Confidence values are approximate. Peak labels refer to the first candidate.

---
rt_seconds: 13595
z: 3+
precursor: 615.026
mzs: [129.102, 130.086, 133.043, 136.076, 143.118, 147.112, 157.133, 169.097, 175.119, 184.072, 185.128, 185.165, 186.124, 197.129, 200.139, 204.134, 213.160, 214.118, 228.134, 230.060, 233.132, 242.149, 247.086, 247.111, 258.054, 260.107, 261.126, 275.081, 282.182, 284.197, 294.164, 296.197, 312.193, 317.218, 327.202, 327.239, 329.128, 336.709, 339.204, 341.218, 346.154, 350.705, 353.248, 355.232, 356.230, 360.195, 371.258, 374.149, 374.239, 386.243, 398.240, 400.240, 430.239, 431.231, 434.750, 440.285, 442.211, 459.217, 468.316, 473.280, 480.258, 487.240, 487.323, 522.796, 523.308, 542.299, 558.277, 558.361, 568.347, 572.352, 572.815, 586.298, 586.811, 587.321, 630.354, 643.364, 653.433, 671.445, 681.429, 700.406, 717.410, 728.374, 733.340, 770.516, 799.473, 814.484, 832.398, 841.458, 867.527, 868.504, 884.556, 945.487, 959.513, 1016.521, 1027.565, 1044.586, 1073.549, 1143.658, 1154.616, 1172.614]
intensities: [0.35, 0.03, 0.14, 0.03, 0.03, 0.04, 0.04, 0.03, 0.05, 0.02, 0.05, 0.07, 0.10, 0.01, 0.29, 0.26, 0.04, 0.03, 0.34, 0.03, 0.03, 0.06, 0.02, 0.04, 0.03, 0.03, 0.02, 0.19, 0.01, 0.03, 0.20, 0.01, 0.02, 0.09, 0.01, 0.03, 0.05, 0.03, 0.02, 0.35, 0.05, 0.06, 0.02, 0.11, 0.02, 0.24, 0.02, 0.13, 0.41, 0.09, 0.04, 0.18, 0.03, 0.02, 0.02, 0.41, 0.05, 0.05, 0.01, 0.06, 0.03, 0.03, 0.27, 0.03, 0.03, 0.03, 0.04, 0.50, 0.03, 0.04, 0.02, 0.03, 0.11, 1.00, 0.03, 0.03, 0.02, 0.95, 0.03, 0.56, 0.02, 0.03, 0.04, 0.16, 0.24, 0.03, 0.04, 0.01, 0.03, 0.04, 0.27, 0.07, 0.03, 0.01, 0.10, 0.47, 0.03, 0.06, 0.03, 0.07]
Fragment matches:
- a1, 129.102
- y1-NH3, 130.086
- imm. C(cam), 133.043
- y1, 147.112
- int(AL-CO), 157.133
- int(AL), 185.128
- int(LV-CO), 185.165
- y2-H2O, 186.124
- a2, 200.139
- y2, 204.134
- int(LV), 213.160
- int(NV), 214.118
- b2, 228.134
- int(M[Oxidation]I-CO), 233.132
- int(C[Carbamidomethyl]N-CO), 247.086
- int(VM[Oxidation]), 247.111
- int(VC[Carbamidomethyl]), 260.107
- int(M[Oxidation]I), 261.126
- int(C[Carbamidomethyl]N), 275.081
- int(ALV), 284.197
- int(NVI), 327.202
- b3, 341.218
- int(AIAV), 355.232
- y4-H2O, 356.230
- int(LVM[Oxidation]), 360.195
- int(VC[Carbamidomethyl]N), 374.149
- y4, 374.239
- int(NVIA), 398.240
- int(ALVM[Oxidation]), 431.231
- b4, 440.285
- int(LVM[Oxidation]I), 473.280
- y5, 487.323
- y10^2, 522.796
- y6, 558.361
- b5, 587.321
- y7, 671.445
- b6, 700.406
- y8, 770.516
- b7, 799.473
- y9-NH3, 867.527
- y9, 884.556
- b8, 959.513
- y10-NH3, 1027.565
- y10, 1044.586
- b9, 1073.549
- y11, 1143.658
- b10, 1172.614
Candidate: [Carbamidomethyl]-VALVM[Oxidation]IVC[Carbamidomethyl]NVIAIAVGK [75%]
Neutral mass: 1842.056 Da

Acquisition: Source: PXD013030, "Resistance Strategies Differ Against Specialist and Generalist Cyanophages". Proteolytic enzyme: trypsin. The instrument was Q Exactive, and the fragmentation method was HCD.